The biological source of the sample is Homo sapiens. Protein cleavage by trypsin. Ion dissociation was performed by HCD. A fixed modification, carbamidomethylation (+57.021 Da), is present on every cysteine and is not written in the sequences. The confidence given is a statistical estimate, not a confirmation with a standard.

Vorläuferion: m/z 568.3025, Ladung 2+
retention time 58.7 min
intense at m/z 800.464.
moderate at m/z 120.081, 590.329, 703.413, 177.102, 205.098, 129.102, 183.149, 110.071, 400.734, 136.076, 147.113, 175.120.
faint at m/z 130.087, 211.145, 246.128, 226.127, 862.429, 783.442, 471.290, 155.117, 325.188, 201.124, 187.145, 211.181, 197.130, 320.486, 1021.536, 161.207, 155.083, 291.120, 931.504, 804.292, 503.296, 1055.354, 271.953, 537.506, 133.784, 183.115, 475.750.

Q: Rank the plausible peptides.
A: GFMPLSTQVR, almost certain

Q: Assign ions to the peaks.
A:
175.12 → y1
503.30 → y4
590.33 → y5
703.41 → y6
800.46 → y7
400.73 → y7^2
931.50 → y8
205.10 → b2
783.44 → y7-17
177.10 → a2
183.12 → internal-LS-18
183.15 → internal-PL-28
201.12 → internal-LS
211.15 → internal-PL
120.08 → imm F